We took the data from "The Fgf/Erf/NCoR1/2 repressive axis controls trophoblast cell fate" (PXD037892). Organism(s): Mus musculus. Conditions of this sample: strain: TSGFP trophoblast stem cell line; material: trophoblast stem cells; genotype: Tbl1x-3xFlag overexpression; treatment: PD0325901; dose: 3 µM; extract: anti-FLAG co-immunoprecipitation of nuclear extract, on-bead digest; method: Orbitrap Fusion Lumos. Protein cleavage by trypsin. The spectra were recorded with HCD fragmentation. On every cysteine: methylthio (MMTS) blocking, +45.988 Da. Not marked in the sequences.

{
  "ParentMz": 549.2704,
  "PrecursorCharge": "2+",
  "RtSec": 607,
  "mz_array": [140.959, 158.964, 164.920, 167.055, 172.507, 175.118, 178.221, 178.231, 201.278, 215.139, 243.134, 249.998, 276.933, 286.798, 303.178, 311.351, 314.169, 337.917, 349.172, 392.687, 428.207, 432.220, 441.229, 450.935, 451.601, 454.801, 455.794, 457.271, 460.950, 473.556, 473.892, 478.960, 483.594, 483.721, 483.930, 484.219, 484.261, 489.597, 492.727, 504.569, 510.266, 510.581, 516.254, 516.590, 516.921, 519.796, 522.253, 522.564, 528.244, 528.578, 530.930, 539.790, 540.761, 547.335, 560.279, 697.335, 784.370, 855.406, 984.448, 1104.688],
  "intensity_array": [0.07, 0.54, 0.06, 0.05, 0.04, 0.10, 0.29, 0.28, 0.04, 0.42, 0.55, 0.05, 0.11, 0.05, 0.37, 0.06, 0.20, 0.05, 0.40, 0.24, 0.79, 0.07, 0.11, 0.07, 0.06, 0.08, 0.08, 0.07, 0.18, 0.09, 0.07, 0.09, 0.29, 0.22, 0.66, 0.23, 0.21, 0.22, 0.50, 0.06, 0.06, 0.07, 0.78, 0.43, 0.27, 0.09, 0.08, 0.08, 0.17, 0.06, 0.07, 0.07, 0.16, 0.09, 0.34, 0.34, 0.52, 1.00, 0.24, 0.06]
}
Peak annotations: 855.406 is y7, 428.207 is y7²⁺, 243.134 is b2, 784.370 is y6, 492.727 is y8²⁺, 215.139 is a2, 349.172 is y5²⁺, 303.178 is y2, 697.335 is y5, 560.279 is y4, 984.448 is y8, 392.687 is y6²⁺, 484.219 is y8-NH3²⁺, 483.721 is y8-H2O²⁺, 314.169 is b3, 540.761 is p-NH3²⁺, 175.118 is y1, 432.220 is y3
Sequences that fit:
1. IEASHQEQR	99%
Theoretical neutral mass: 1096.5261 Da
Precursor mass error: +0.1 ppm
Explained intensity: 51%
Backbone bonds with an ion: 8 of 8
From protein: Nuclear mitotic apparatus protein 1 (Numa1, E9Q7G0)
Taxon: Mus musculus
Termini: one end was not made by the enzyme